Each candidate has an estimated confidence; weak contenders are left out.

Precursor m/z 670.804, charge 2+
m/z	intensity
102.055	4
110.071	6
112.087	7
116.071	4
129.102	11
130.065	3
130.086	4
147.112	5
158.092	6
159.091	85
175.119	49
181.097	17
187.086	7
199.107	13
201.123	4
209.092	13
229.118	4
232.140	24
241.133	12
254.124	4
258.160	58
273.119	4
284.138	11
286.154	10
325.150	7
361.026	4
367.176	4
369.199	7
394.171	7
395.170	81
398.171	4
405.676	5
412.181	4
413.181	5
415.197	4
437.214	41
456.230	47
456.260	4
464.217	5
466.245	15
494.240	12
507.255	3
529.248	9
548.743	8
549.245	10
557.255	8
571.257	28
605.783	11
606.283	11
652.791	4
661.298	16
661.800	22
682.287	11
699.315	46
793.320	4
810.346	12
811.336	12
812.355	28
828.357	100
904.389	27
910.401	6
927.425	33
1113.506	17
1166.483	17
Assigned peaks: 175.119 y1 +R | 232.140 y2 +G | 369.199 y3 +H | 456.230 y4 +S | 571.257 y5 +D | 699.315 y6 +Q | 828.357 y7 +E | 927.425 y8 +V | 464.217 y8^2 | 1113.506 y9 +W | 557.255 y9^2 | 605.783 y10^2 +P | 413.181 b3 +EPW | 158.092 y1-NH3 | 682.287 y6-NH3 | 810.346 y7-H2O | 811.336 y7-NH3 | 405.676 y7-H2O^2 | 910.401 y8-NH3 | 548.743 y9-NH3^2 | 209.092 b2-H2O | 395.170 b3-H2O | 494.240 b4-H2O | 102.055 a1 | 199.107 a2 | 661.298 precursor-H2O^2 | 201.123 VE-CO internal | 229.118 VE internal | 258.160 WV-CO internal | 284.138 PW internal | 286.154 WV internal | 415.197 WVE internal | 110.071 immonium H | 112.087 immonium R-NH3 | 159.091 immonium W | 549.245 y9-NH3^2 isotope | 606.283 y10^2 isotope | 661.800 precursor-H2O^2 isotope
Sequences that fit:
1) EPWVEQDSHGR isolated at M+1 0.90
Theoretical neutral mass: 1338.5953 Da | Backbone bonds with an ion: 10 of 10 | Order not shown by the fragments: none

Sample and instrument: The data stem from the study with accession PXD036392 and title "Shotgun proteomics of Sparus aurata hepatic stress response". The analysed material came from Sparus aurata. Recorded for this sample: material: liver; trial: overcrowding; time: 54 days. Peptides were produced with trypsin as the protease. Instrument | Q Exactive.